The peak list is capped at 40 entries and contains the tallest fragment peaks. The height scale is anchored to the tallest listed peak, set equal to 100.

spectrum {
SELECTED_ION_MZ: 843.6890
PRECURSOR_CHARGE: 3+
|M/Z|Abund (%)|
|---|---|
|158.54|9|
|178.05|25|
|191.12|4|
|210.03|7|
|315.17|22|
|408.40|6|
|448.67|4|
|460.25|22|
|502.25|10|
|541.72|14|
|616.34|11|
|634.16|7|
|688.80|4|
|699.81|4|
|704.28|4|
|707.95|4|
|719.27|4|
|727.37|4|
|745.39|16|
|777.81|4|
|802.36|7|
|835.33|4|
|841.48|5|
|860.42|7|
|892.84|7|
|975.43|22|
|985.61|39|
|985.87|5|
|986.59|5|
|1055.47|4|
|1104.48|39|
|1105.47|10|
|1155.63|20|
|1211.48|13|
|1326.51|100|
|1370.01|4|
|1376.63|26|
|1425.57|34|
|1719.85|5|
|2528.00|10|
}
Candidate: SKRDDDSYDEDVEDDEGVGEVR
Match confidence: 90%
Molecular formula: C100H153N29O48; Precursor mass error: +1.1 ppm
Explained peaks: y4 460.25, y6 616.34, y7 745.39, y8 860.42, y9 975.43, y10 1104.48, b9²⁺ 541.72, b10 1211.48, b11 1326.51, b12 1425.57, b13²⁺ 777.81, b14²⁺ 835.33, b15²⁺ 892.84, b17²⁺ 985.87, y7-H2O 727.37, b12-H2O²⁺ 704.28

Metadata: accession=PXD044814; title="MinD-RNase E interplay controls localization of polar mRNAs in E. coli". Biological source: Escherichia coli. The proteins were cleaved with trypsin. Measured on Q Exactive Plus. Fragments with a clear isotope pattern were recalculated as singly charged ions.